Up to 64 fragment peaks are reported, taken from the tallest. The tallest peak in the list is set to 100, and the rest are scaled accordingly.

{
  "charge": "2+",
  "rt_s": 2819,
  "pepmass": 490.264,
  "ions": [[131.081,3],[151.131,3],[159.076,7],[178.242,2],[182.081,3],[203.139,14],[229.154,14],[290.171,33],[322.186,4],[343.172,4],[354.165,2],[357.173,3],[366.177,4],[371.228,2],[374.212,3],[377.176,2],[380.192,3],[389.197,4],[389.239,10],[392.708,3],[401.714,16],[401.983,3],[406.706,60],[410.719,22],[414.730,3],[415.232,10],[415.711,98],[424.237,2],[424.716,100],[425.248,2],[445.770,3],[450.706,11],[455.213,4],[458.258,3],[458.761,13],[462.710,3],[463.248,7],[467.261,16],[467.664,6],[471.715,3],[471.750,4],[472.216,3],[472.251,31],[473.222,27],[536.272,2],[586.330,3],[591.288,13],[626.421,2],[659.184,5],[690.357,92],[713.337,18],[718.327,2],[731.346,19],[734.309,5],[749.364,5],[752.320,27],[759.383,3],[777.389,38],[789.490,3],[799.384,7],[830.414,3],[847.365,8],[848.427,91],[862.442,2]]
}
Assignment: ARDFTVSAL
Match probability: 0.99
Also possible: -
Mods: none
Theoretical neutral mass: 978.5134 Da
From protein: Eukaryotic initiation factor 4A-II (EIF4A2, Q14240)
Location: 295-303
Measured neutral mass: 978.513 Da
Peak labels:
131.081 internal SA-CO
159.076 internal SA
203.139 y2
290.171 y3
343.172 b3
371.228 y4-H2O
380.192 b7-H2O^2
389.197 b7^2
389.239 y4
415.711 b8-H2O^2
424.716 b8^2
591.288 b5
690.357 b6
759.383 b7-H2O
777.389 b7
830.414 b8-H2O
848.427 b8

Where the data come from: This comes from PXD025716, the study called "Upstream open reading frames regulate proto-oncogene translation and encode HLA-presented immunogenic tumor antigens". The sample comes from Homo sapiens. These are peptides measured without any protease digest. The technique used to fragment the peptides was CID.